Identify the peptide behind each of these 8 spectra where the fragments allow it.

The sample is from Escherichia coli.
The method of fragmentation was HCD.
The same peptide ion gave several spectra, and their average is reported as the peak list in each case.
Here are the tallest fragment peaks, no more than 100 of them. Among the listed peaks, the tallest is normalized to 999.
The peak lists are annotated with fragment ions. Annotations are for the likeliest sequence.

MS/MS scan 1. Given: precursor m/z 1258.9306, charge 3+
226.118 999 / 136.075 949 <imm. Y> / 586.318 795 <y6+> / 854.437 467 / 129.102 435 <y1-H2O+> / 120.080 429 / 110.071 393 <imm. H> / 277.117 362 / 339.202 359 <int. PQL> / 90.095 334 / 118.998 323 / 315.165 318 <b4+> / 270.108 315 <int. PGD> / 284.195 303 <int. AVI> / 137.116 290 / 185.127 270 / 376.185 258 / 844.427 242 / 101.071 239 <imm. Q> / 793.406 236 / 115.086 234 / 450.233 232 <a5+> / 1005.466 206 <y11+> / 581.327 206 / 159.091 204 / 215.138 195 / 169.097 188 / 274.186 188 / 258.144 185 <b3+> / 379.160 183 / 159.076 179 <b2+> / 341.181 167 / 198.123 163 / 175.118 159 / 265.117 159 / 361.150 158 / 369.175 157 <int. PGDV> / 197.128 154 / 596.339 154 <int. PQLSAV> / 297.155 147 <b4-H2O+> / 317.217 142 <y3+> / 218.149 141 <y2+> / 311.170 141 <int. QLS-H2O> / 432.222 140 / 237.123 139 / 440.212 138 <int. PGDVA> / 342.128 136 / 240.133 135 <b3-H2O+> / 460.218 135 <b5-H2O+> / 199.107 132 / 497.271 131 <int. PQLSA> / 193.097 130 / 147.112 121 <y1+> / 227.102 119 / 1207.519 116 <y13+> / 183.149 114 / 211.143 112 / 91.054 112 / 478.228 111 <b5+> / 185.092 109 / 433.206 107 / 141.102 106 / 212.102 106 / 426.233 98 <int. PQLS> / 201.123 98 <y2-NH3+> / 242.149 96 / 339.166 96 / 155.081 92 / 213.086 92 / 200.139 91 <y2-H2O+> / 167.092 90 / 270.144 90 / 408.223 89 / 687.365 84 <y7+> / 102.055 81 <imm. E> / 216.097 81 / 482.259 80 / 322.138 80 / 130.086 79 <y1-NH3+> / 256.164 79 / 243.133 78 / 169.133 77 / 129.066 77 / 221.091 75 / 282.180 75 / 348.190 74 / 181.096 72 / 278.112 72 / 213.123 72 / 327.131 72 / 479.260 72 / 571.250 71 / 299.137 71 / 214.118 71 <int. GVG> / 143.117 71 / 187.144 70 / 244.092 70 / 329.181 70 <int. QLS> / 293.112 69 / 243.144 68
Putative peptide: TGVGYPQLSAVIEC[+57.0215]ADAAHGLGGMIVSDGGCTTPGDVAK, 0.90
Order taken from the database: T1-G2, P6-V26, S27-D28, G29-T32, P34-D36

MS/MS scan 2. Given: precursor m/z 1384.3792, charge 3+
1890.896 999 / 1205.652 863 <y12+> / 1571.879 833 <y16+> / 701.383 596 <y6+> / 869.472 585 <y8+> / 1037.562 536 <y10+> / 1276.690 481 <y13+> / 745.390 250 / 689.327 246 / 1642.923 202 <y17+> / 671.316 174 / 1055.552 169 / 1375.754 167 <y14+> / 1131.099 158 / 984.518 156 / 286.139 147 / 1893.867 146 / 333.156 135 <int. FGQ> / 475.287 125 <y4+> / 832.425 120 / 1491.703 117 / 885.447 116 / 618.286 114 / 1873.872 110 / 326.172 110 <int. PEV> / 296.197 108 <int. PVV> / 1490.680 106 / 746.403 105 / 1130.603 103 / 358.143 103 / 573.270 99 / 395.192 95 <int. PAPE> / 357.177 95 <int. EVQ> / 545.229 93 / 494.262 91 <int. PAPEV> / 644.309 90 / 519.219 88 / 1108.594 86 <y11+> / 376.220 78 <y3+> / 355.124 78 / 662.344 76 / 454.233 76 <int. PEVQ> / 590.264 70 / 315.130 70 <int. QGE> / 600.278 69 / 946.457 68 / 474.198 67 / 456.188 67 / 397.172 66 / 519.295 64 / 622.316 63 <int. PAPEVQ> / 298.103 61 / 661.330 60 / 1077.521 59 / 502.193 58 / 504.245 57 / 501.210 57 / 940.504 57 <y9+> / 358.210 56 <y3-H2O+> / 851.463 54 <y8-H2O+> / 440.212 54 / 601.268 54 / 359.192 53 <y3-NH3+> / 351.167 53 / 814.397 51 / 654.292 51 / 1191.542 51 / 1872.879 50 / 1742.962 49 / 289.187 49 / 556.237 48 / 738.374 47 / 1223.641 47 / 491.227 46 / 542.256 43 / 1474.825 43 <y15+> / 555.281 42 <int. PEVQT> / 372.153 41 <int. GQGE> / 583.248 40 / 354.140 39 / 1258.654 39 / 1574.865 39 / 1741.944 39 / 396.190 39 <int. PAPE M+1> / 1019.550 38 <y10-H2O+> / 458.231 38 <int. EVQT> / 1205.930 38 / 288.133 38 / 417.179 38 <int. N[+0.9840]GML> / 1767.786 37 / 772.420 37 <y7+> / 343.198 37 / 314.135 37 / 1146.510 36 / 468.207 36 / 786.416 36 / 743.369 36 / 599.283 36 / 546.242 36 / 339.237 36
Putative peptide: TIGTRPDN[+0.9840]GMLSLGVSYRFGQGEAAPVVAPAPAPAPEVQTK, 0.75 / TIGTRPDNGMLSLGVSYR[+0.9840]FGQGEAAPVVAPAPAPAPEVQTK, 0.15
Same sequence; the site is what is uncertain.

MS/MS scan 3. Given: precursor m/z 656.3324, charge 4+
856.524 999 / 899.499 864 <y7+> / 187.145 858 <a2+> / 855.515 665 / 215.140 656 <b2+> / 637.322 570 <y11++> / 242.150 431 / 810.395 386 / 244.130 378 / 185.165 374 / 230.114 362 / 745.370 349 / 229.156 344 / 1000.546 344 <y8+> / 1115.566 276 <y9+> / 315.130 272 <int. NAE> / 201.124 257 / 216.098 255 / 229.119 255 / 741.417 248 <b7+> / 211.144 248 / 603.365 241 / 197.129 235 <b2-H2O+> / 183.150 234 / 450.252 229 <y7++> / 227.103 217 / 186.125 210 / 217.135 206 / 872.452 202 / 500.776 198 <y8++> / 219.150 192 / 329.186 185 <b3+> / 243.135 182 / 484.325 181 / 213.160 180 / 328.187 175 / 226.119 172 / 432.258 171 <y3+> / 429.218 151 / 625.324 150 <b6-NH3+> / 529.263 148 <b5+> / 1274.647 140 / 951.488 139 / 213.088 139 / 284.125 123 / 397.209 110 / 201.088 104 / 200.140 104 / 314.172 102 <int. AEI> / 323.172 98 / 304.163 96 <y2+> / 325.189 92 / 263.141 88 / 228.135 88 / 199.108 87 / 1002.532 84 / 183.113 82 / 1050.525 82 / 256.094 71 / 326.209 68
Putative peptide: TLNAEIVFVM[+15.9949]SQGTDTPEQLKER, 0.90
Order taken from the database: T1-L2, A4-E5, I6-V7, F8-Q12, G13-T14, P17-L20, E22-R23

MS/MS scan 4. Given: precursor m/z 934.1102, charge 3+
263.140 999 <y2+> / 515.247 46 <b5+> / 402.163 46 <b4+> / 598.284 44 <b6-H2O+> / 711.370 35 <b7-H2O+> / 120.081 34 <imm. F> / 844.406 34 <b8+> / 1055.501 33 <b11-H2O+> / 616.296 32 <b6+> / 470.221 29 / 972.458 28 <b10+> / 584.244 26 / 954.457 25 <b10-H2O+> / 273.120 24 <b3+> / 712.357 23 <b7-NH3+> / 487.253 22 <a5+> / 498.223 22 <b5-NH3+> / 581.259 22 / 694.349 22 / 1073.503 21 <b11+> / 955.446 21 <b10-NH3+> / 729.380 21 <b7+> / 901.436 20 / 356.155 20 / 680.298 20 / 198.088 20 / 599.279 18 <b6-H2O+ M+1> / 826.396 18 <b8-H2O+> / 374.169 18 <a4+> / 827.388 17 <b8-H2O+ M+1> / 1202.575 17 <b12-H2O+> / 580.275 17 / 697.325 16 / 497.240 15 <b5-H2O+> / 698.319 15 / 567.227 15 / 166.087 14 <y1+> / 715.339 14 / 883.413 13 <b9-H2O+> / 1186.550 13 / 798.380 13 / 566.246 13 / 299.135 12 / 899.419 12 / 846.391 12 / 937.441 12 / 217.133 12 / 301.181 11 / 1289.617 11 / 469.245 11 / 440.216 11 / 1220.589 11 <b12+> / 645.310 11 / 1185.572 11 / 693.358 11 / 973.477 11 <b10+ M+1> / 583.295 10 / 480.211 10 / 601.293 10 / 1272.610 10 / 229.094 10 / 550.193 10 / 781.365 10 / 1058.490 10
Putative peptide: TGNELTLDGATFSAETTLNN[+0.9840]GTNTIPF, 0.55 / TGNELTLDGATFSAETTLNNGTN[+0.9840]TIPF, 0.20 / TGNELTLDGATFSAETTLN[+0.9840]NGTNTIPF, 0.15
Same sequence; the site is what is uncertain.

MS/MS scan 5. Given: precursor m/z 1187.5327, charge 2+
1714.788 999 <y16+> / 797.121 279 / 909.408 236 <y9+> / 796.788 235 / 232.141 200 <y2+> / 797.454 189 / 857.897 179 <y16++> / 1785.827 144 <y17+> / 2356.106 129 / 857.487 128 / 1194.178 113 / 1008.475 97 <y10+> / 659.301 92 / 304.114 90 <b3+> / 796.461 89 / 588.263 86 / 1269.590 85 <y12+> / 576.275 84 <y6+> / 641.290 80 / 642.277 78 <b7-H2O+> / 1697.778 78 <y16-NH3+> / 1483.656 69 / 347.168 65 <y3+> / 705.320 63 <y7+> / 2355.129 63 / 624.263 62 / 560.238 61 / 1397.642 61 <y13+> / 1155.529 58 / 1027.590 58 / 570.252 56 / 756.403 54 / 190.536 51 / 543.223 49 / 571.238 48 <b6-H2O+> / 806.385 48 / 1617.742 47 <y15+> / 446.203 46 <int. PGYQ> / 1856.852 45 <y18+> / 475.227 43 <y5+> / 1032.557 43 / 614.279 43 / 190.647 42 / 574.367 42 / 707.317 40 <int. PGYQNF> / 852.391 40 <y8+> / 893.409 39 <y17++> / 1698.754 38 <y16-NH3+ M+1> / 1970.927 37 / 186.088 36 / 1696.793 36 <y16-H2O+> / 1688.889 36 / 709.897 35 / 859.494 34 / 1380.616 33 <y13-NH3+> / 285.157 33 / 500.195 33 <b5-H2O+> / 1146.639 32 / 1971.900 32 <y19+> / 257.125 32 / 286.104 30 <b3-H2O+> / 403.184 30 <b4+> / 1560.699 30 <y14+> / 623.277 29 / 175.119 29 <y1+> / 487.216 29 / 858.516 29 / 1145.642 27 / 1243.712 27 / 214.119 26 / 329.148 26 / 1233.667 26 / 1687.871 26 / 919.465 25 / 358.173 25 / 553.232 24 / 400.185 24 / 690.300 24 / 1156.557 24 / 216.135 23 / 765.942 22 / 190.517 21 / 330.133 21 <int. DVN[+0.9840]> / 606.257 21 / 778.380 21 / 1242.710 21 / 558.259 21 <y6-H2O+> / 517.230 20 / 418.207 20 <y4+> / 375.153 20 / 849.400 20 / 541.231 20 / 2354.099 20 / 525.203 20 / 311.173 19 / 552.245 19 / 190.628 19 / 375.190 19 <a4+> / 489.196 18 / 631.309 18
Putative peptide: TSDVN[+0.9840]AAPGYQNFVGFETGAN[+0.9840]GR, 0.99
Order taken from the database: T1-D3, N12-F13

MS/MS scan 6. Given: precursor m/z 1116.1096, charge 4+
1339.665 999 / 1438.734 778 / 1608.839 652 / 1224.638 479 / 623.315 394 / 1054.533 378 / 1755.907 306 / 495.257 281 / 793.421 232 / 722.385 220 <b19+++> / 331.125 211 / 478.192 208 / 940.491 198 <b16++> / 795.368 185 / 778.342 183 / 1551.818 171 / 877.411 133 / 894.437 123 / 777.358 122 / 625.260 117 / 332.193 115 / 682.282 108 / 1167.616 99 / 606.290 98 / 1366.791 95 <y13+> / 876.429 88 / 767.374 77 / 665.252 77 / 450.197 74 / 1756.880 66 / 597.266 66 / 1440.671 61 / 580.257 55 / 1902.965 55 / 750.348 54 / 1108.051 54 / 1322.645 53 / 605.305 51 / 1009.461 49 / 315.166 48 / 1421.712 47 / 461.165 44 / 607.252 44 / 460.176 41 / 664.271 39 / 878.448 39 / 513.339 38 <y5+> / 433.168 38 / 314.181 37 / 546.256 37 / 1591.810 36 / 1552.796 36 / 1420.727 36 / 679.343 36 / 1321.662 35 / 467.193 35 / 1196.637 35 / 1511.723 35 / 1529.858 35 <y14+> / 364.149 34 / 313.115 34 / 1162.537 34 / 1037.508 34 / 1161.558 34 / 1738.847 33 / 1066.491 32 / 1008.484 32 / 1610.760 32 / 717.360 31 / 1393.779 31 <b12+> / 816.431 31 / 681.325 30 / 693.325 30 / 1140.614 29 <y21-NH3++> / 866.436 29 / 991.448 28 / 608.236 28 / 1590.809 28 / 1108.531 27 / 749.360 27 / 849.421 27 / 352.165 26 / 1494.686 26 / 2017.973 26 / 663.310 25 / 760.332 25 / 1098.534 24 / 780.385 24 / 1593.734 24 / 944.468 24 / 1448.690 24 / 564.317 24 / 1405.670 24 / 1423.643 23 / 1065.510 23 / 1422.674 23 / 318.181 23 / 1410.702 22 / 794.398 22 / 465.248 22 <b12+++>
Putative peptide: TLVHLTQTKEELPQFNSPTILLAEN[+0.9840]IYPSTVLQLDPAVVK, 0.45 / TLVHLTQTKEELPQFN[+0.9840]SPTILLAENIYPSTVLQLDPAVVK, 0.15
Same sequence; the site is what is uncertain.

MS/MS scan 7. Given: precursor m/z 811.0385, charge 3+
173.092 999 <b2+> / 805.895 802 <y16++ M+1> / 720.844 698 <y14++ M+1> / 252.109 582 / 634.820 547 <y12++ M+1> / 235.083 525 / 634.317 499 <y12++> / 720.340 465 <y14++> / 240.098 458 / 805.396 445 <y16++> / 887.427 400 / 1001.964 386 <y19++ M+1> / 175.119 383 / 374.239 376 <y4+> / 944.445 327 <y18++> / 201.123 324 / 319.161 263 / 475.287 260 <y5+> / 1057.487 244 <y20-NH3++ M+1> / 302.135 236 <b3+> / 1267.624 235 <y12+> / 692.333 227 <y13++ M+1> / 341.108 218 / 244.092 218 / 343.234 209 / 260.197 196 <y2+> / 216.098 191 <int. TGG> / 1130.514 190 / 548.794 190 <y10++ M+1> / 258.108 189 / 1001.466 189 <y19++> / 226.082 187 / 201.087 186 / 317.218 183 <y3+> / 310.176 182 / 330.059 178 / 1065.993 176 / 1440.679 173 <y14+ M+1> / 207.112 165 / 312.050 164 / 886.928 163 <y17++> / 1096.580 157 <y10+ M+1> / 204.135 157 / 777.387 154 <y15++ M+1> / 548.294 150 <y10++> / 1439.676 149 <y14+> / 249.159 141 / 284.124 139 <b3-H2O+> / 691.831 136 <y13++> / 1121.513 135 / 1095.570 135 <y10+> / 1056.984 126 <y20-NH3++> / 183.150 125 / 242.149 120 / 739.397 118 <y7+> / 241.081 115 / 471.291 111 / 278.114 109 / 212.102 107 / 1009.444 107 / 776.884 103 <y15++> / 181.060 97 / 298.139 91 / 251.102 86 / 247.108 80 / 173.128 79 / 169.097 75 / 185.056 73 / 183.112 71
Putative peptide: TAEQNN[+0.9840]YGIGN[+0.9840]GDRAETYTGGLK, 0.85 / TAEQN[+0.9840]NYGIGN[+0.9840]GDRAETYTGGLK, 0.15
Same sequence; the site is what is uncertain.
Order taken from the database: T1-A2, G12-D13, R14-E16, T17-Y18, L22-K23

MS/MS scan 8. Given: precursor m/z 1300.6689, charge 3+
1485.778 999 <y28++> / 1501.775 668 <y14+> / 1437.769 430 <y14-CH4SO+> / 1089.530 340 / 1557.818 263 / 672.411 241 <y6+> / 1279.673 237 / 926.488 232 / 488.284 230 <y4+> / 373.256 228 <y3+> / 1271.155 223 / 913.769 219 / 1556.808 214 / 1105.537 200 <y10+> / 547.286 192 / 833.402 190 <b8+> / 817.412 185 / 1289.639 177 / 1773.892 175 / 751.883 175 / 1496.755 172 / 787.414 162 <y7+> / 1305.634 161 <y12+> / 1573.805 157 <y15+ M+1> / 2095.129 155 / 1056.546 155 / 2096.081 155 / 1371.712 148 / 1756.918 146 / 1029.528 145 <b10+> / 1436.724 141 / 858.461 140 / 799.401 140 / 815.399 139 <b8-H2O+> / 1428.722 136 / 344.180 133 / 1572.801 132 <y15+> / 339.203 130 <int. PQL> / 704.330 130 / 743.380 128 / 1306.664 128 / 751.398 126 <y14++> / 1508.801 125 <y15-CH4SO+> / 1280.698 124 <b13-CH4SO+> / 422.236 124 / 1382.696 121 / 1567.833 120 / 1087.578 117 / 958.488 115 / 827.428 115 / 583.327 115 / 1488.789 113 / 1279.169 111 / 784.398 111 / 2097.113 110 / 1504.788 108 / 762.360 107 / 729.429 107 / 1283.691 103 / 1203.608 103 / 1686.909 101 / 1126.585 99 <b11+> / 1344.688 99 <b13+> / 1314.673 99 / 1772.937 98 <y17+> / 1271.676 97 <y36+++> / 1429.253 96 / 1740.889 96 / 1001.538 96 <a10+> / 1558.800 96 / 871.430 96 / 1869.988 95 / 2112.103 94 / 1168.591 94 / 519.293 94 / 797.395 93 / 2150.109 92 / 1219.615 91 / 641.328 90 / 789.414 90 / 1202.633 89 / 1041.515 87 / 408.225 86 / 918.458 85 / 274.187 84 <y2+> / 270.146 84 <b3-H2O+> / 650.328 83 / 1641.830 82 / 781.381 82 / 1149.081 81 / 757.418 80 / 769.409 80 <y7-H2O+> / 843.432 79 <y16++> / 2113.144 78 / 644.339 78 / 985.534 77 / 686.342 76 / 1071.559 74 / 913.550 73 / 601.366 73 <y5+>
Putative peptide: STVLM[+15.9949]DGIPVPFAPYGQPQLSLAPVSLGNM[+15.9949]DAIDVVR, 0.65 / STVLM[+15.9949]DGIPVPFAP[+15.9949]YGQPQLSLAPVSLGNMDAIDVVR, 0.15
Same sequence; the site is what is uncertain.